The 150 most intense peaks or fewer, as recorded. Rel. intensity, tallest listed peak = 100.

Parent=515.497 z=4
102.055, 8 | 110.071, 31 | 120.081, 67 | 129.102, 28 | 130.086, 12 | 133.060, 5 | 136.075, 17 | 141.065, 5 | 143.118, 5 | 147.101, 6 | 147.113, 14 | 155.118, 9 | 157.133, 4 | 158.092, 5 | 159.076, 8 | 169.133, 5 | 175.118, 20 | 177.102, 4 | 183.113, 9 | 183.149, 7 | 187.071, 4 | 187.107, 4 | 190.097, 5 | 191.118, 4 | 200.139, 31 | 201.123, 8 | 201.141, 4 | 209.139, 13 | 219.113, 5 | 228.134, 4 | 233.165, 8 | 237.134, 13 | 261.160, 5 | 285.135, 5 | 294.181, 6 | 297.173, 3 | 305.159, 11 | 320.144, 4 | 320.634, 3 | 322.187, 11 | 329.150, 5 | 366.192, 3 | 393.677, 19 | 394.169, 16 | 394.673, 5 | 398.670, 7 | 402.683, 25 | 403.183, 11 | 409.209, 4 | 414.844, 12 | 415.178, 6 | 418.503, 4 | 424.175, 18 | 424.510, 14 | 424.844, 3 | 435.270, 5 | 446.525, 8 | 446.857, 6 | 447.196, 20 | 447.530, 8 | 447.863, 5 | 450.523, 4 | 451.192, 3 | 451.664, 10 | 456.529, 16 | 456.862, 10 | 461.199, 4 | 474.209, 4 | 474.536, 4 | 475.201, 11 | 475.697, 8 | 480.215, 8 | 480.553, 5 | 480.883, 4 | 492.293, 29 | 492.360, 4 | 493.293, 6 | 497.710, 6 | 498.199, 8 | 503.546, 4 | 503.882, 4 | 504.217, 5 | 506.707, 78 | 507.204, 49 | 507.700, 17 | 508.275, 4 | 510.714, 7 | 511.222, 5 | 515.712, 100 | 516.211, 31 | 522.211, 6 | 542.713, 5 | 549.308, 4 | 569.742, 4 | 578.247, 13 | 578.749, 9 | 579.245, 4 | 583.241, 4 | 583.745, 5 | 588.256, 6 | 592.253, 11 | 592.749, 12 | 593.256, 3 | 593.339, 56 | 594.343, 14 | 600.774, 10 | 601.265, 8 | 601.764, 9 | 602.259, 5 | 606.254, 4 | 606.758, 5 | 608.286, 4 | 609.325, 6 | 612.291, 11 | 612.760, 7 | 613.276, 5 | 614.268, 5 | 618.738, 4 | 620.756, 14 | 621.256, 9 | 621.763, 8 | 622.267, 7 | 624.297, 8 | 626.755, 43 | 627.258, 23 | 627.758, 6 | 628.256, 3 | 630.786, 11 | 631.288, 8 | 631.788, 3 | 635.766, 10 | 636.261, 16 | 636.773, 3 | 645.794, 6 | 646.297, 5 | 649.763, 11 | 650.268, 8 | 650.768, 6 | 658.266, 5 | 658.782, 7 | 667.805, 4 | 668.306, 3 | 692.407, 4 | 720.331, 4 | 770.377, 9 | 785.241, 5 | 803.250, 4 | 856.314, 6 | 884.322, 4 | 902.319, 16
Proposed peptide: HVFNNIGEAYSPVTGIFR with a calcium ion in place of two protons (+37.947 Da); the site is not settled
Estimated probability: 90%
Observed mass: 2057.959 Da
Annotation: 120.081 immonium F | 593.339 y5 | 626.755 b11-H2O^2+ | 110.071 immonium H | 492.293 y4 | 627.258 b11-H2O^2+ isotope | 175.118 y1 | 136.075 immonium Y | 594.343 y5 isotope | 237.134 b2 | 209.139 a2 | 592.749 b10^2+ isotope | 630.786 y11-NH3^2+ | 612.291 b5 | 322.187 y2 | 305.159 y2-NH3 | 592.253 b10^2+ | 475.201 b8^2+ | 635.766 b11^2+ | 631.288 y11-NH3^2+ isotope | 510.714 b9^2+ | 627.758 b11-H2O^2+ 2nd isotope | 493.293 y4 isotope | 158.092 y1-NH3 | 435.270 y3 | 583.745 b10-H2O^2+ isotope | 583.241 b10-H2O^2+ | 692.407 y6 | 667.805 y12^2+ | 631.788 y11-NH3^2+ 2nd isotope | 593.256 b10^2+ 2nd isotope | 628.256 b11-H2O^2+ 3rd isotope | 297.173 y5^2+ | 668.306 y12^2+ isotope | 366.192 b3-H2O

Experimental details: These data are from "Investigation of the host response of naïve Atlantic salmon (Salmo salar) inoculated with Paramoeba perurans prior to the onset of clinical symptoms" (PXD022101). The sample was sourced from Salmo salar. Experimental condition: material: blood serum. Proteins were digested with trypsin. The peptide ions were fragmented by HCD; the mass spectrometer was Q Exactive.